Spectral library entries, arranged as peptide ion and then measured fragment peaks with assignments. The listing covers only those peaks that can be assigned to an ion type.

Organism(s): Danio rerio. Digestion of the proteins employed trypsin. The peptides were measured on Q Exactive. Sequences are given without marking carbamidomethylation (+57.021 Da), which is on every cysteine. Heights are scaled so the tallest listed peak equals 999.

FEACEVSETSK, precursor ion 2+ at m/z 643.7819
ion at 102.06, 127 immonium E
ion at 120.08, 999 immonium F
ion at 129.10, 718 y1-H2O
ion at 130.09, 53 y1-NH3
ion at 133.04, 55 immonium C(cam)
ion at 147.11, 80 y1
ion at 229.12, 62 int. EV
ion at 232.08, 76 int. AC
ion at 234.14, 59 y2
ion at 249.12, 504 a2
ion at 277.12, 364 b2
ion at 290.08, 58 int. CE
ion at 335.19, 103 y3
ion at 348.16, 70 b3
ion at 361.12, 59 int. EAC
ion at 464.23, 41 y4
ion at 551.27, 187 y5
ion at 650.33, 108 y6
ion at 779.38, 115 y7
ion at 939.40, 90 y8
ion at 1010.45, 164 y9
How sure: very strong, 99%

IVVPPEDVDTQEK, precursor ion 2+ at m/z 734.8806
ion at 102.06, 148 immonium E
ion at 129.10, 221 y1-H2O
ion at 130.09, 118 y1-NH3
ion at 147.11, 186 y1
ion at 169.13, 116 int. VP-CO
ion at 185.16, 725 a2
ion at 197.13, 125 int. VP
ion at 199.11, 77 int. PE-CO
ion at 213.16, 999 b2
ion at 227.10, 75 int. PE
ion at 258.14, 73 y2-H2O
ion at 439.18, 116 int. PPED
ion at 505.26, 164 y4
ion at 530.74, 116 y9++
ion at 579.27, 508 y10++
ion at 620.29, 72 y5
ion at 653.28, 140 int. PPEDVD
ion at 719.36, 87 y6
ion at 834.38, 87 y7
ion at 963.42, 72 y8
ion at 1060.48, 322 y9
ion at 1157.53, 439 y10
How sure: very strong, 99%